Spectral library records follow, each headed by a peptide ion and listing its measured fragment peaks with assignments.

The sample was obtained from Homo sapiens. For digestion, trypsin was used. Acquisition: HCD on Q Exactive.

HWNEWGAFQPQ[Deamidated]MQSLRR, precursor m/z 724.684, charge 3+
<peaks>
129.103;5.5
130.065;10.3
132.081;4.1
136.076;9.8
138.067;4.5
159.092;39.4 = immonium W
165.077;7.5
169.076;4.8
170.061;3.9
175.119;23.8 = y1
195.088;5.0
244.092;4.9 = int(NE)
251.129;3.0
276.135;4.1 = int(FQ)
279.124;4.7
284.103;3.4
291.121;7.0
296.151;65.0 = a2
301.130;4.0 = int(WN)
323.162;3.2
324.146;62.9 = b2
395.722;6.9 = y6++
413.147;2.9
420.178;10.6 = b3-H2O
430.172;5.6 = int(WNE)
438.188;3.3 = b3
492.260;3.3
500.256;3.2 = y8-NH3++
508.770;12.6 = y8++
567.232;7.7 = b4
572.801;3.7 = y9++
646.337;6.1 = y10++
675.987;3.0
681.851;5.3 = y11++
710.363;28.5 = y12++
713.339;2.9
718.677;6.3 = p-H2O+++
719.006;9.9 = p-NH3+++
773.412;3.8 = y6-NH3
790.446;5.0
803.403;38.3 = y13++
810.331;4.0 = b6
842.418;3.9
858.919;5.5 = y14-H2O++
859.419;6.7 = y14-NH3++
867.924;24.0 = y14++
881.367;8.8 = b7
915.942;3.8 = y15-H2O++
916.436;13.2 = y15-NH3++
924.946;100.0 = y15++
974.510;3.0
999.505;21.4 = y8-NH3
1003.470;5.4
1008.970;3.0 = y16-H2O++
1009.480;6.5 = y16-NH3++
1009.969;5.8
1016.534;9.7 = y8
1017.987;71.4 = y16++
1023.465;5.1
1028.433;4.2 = b8
1127.562;3.9 = y9-NH3
1156.493;3.6 = b9
1274.632;4.0 = y10-NH3
1402.700;4.7 = y12-NH3
</peaks>
Match confidence: highly likely, 95%

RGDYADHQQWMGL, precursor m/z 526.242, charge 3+
<peaks>
127.087;4.5
129.066;9.1
129.103;45.5
130.065;45.1
130.086;4.2
132.081;13.4
132.102;58.9 = y1
136.076;48.9 = immonium Y
141.102;4.6
143.118;82.1
147.113;11.1
156.077;9.9 = b3-H2O++
157.109;4.0
159.078;7.9 = int(AD-CO)
159.092;69.9 = immonium W
166.086;12.0
169.134;20.0
170.060;15.0
171.113;12.2 = y2-H2O
173.129;27.0
175.119;30.6
187.072;4.5 = int(AD)
187.144;8.2
189.124;64.8 = y2
193.097;4.3
197.129;4.4
201.124;12.1
204.136;4.7
205.064;10.8
215.140;9.4
217.137;9.0
225.102;8.3
232.141;13.7
240.135;4.5
244.165;4.3
257.125;7.2 = int(QQ)
308.172;4.1
329.157;69.5 = b3
341.218;7.2
394.180;12.6
408.176;32.3 = b7++
410.522;7.6
416.688;16.5
458.208;10.4
463.201;12.5 = b8-H2O++
472.205;63.7 = b8++
480.720;27.9
492.221;8.6 = b4
496.245;6.5
508.244;4.2
522.231;14.2
536.234;100.0 = b9++
561.345;4.0
563.257;9.3 = b5
564.744;11.5
606.769;8.7
607.275;13.6
615.274;22.7
629.274;14.7 = b10++
639.344;10.6
678.283;32.0 = b6
679.294;10.3
815.341;28.5 = b7
943.408;10.2 = b8
</peaks>
Match confidence: almost certain, 99%